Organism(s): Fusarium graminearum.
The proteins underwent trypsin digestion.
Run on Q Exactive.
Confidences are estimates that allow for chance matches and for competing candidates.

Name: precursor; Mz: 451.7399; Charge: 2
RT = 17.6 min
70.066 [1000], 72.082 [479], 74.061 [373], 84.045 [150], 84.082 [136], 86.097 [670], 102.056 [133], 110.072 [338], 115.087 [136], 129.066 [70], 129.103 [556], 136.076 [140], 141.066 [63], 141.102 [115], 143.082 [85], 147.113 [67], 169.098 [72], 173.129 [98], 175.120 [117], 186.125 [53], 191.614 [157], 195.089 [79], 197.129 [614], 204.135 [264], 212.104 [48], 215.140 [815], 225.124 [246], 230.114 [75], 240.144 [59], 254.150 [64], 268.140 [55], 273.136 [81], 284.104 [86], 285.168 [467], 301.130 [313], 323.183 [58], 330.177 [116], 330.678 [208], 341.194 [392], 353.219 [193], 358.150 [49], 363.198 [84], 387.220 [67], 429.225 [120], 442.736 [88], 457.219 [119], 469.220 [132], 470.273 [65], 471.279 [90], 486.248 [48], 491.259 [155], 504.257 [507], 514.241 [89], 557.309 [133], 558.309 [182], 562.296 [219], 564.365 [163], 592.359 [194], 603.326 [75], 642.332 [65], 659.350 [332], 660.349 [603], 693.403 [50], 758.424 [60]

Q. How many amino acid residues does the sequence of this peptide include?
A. It has 8 residues.

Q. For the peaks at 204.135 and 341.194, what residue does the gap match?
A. The interval measures 137.059 and matches histidine (H), residue mass 137.059.

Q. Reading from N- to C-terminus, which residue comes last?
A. K, that is, lysine.

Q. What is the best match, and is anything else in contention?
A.
* ELGVYHGK, probability 99%

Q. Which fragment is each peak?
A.
215.140,a2+
86.097,imm L/I
660.349,y6+
129.103,y1-H2O+
504.257,y4+
72.082,imm V
341.194,y3+
110.072,imm H
301.130,internal YH
204.135,y2+
225.124,b2-H2O+
330.678,y6++
84.045,imm E-H2O
136.076,imm Y
84.082,imm K-NH3
102.056,a1+
457.219,internal GVYH
442.736,parent-H2O++
273.136,internal YH-CO
195.089,internal HG
603.326,y5+
147.113,y1+
387.220,y7++
323.183,y3-H2O+
186.125,y2-H2O+
358.150,internal YHG
486.248,y4-H2O+

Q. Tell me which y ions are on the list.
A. y1, y2, y3, y4, y5, y6 and y7.